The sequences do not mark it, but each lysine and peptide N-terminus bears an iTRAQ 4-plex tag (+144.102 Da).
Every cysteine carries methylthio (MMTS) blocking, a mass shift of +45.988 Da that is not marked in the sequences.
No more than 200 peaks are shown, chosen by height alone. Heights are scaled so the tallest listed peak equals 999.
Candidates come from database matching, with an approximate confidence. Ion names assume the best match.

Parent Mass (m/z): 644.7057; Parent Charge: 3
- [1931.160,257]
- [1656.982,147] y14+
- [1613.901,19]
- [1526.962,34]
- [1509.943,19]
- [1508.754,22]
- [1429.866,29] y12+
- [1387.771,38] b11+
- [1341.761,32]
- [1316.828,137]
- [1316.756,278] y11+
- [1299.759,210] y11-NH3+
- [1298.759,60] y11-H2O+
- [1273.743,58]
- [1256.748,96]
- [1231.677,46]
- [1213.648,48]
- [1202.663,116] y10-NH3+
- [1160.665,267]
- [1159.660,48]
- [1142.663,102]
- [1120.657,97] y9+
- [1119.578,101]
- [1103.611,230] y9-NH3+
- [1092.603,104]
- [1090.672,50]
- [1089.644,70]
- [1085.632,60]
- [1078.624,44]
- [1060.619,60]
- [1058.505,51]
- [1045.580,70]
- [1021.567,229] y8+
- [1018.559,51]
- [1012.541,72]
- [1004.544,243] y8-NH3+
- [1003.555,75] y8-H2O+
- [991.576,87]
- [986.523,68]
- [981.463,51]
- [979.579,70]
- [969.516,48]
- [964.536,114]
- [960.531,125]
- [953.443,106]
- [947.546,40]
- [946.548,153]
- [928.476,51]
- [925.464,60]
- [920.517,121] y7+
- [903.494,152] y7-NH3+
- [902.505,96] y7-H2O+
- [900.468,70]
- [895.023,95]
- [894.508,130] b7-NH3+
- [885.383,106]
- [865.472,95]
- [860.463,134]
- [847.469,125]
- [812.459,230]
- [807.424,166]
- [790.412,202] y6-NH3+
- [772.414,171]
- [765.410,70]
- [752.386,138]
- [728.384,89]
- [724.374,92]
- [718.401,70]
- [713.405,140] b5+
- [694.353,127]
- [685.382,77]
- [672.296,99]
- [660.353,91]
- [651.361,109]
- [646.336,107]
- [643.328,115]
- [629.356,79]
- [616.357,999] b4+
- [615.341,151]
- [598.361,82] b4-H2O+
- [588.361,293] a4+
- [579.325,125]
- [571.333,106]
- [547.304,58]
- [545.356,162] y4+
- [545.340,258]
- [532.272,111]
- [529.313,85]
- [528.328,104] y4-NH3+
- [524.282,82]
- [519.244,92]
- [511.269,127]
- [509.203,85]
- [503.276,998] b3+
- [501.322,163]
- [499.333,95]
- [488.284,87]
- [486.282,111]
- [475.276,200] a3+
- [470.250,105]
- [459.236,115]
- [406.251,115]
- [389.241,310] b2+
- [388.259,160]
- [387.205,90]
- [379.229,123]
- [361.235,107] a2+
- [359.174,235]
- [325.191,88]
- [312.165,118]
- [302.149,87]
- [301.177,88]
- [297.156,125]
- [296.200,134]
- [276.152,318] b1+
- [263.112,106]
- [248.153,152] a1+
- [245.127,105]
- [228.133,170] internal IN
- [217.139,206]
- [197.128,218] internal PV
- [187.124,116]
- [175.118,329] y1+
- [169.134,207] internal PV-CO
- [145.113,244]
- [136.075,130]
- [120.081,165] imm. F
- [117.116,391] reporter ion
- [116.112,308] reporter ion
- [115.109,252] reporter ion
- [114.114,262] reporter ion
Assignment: MINLPVVTLFDTLRR (secure)
Modifications: only the fixed ones; Molecular formula: C85[13C]3H150N23[15N]O22S; Calculated mass: 1931.1148 Da; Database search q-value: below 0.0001; Protein match: Cysteine--tRNA ligase (cysS, A0A2W1JZP0); Taxon: Acidithiobacillus ferrooxidans

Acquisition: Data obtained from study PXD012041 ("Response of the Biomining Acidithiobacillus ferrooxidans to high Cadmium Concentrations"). Biological source: Acidithiobacillus ferrooxidans ATCC 53993. The sample: strain: ATCC 53993; material: cells; itraq mix: control (114), adapted to 100 mM CdSO4 (115), 60 min shock in 75 mM CdSO4 (116). Proteolytic enzyme: trypsin. Instrument: TripleTOF 5600.